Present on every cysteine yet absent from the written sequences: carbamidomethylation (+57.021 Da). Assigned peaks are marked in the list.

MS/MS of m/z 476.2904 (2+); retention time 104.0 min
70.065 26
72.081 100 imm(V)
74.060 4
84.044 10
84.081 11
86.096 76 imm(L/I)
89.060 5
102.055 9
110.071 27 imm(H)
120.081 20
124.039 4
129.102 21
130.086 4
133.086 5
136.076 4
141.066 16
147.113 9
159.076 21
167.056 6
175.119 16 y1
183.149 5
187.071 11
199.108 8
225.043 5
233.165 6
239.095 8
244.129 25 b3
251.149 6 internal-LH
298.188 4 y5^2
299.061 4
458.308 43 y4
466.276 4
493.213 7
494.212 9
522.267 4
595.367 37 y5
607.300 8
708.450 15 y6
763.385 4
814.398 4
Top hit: SGVLHGLLR - secure, 99%
Calculated mass: 950.5661 Da; Error: +0.1 ppm; Intensity explained: 57%; Bond coverage: 4 of 8; Organism: Helicobacter pylori; Neutral mass: 950.566 Da; Residues the ladder does not order: S1-V3, G6-L8

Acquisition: Cleaved with trypsin.